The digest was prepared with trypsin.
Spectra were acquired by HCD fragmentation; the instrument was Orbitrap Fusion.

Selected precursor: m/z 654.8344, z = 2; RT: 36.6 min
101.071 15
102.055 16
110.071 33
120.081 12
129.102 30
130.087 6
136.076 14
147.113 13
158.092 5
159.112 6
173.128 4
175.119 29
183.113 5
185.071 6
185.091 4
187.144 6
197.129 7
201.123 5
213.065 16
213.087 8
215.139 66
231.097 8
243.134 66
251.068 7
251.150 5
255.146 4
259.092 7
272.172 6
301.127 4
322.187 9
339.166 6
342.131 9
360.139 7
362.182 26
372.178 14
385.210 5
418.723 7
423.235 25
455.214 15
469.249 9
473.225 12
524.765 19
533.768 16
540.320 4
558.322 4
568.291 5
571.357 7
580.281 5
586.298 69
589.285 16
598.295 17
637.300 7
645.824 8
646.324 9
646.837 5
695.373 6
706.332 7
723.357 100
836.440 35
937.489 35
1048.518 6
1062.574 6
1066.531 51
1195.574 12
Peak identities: 243.134 b2; 215.139 a2; 1066.531 y8; 937.489 y7; 836.440 y6; 110.071 imm. H; 175.119 y1; 423.235 y3; 524.765 y8-H2O++; 598.295 y9++; 589.285 y9-H2O++; 533.768 y8++; 102.055 imm. E; 455.214 b4-H2O; 372.178 b3; 136.076 imm. Y; 1195.574 y9; 120.081 imm. F; 473.225 b4; 646.324 prec-NH3++; 322.187 y2; 469.249 y7++; 342.131 internal EET-H2O; 213.087 internal ET-H2O; 645.824 prec-H2O++; 231.097 internal ET; 706.332 y5-NH3; 418.723 y6++; 360.139 internal EET; 259.092 internal EE; 1048.518 y8-H2O; 568.291 b5-H2O; 251.150 internal LH; 158.092 y1-NH3; 301.127 internal HY
Top candidate: LEETLHYTFR
Chance of being right: 99%
Alternative assignments: none
Modified residues: none; Explained intensity: 61%; Cleavages seen: 7 of 9; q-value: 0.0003; Precursor neutral mass: 1307.654 Da